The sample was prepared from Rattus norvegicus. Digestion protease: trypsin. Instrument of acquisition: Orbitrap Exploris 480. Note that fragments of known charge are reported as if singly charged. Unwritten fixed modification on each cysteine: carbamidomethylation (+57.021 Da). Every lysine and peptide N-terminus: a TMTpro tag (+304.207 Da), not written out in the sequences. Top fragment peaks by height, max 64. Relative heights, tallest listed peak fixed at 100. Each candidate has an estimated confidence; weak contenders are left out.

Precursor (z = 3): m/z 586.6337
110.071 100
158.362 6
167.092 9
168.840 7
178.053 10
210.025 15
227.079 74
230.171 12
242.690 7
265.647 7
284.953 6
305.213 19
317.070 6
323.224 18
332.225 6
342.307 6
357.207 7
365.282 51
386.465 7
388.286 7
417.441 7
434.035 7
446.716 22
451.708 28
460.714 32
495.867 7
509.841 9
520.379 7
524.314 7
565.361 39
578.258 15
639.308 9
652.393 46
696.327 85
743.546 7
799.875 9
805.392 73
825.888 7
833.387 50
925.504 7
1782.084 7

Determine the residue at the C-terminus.
Residue: lysine (K).

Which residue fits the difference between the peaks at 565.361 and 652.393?
Gap 87.032: serine (S), residue mass 87.032.

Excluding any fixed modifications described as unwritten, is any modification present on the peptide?
No, nothing to report.

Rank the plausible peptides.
{"SSCGHSWSGGK": "99%"}

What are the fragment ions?
110.071 is Imm-H, 696.327 is b4, 805.392 is a5, 833.387 is b5, 652.393 is y4, 565.361 is y3, 460.714 is b6^2, 451.708 is b6-H2O^2, 305.213 is cleaved tag, 639.308 is b3, 925.504 is y6